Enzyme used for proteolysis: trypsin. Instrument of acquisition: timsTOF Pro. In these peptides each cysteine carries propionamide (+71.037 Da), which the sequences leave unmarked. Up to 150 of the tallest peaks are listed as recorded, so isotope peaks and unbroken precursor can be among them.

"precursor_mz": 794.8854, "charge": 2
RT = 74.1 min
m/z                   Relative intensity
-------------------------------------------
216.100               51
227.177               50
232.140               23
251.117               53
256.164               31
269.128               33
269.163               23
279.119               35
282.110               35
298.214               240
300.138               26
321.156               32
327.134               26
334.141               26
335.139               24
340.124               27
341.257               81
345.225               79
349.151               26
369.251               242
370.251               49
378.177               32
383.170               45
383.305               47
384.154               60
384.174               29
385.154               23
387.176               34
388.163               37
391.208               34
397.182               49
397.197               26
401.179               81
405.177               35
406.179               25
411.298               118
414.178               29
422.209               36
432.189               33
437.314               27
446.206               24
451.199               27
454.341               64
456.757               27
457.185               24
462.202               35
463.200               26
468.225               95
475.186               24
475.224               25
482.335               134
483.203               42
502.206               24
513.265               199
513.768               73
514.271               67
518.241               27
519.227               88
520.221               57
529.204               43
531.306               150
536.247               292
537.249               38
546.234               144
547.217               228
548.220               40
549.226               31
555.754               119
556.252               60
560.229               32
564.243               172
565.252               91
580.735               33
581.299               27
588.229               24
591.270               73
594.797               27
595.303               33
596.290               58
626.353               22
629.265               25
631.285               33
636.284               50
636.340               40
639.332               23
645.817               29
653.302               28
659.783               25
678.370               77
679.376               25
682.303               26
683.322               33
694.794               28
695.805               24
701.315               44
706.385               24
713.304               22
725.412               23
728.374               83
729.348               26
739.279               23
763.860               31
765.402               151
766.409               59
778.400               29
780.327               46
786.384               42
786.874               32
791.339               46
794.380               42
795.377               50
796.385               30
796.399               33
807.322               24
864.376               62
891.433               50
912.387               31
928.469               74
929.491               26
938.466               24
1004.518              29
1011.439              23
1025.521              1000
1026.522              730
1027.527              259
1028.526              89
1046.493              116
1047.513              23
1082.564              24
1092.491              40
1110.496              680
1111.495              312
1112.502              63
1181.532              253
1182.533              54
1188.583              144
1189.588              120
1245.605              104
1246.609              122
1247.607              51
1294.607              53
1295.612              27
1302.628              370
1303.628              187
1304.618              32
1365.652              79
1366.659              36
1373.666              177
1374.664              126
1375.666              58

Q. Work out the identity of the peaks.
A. {"232.140": "y_2 +GR", "345.225": "y_3 +I", "531.306": "y_4 +W", "678.370": "y_5 +F", "765.402": "y_6 +S", "928.469": "y_7 +Y", "1025.521": "y_8 +P", "513.265": "y_8^2+", "1188.583": "y_9 +Y", "594.797": "y_9^2+", "1245.605": "y_10 +G", "1302.628": "y_11 +G", "1373.666": "y_12 +A", "216.100": "b_2 +NT", "401.179": "b_5 +AGG", "564.243": "b_6 +Y", "729.348": "y_13-17^2+", "269.128": "b_3-18", "327.134": "b_4-17", "383.170": "b_5-18", "384.154": "b_5-17", "546.234": "b_6-18", "547.217": "b_6-17", "536.247": "a_6", "349.151": "int(AGGY)", "385.154": "b_5-17 isotope", "513.768": "y_8^2+ isotope", "514.271": "y_8^2+ 2nd isotope", "537.249": "a_6 isotope", "548.220": "b_6-17 isotope", "565.252": "b_6 isotope", "595.303": "y_9^2+ isotope", "679.376": "y_5 isotope", "766.409": "y_6 isotope", "1026.522": "y_8 isotope", "1027.527": "y_8 2nd isotope", "1028.526": "y_8 3rd isotope", "1189.588": "y_9 isotope", "1246.609": "y_10 isotope", "1247.607": "y_10 2nd isotope", "1303.628": "y_11 isotope", "1374.664": "y_12 isotope", "1375.666": "y_12 2nd isotope"}

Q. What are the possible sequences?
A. NTAGGYPYSFWIGR
Estimated confidence: 0.99

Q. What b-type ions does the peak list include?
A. b2, b5 and b6.

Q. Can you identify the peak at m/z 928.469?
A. The signal at m/z 928.469 corresponds to y_7, namely the last 7 residues (YSFWIGR), charge 1+.

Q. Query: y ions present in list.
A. y2, y3, y4, y5, y6, y7, y8, y9, y10, y11 and y12.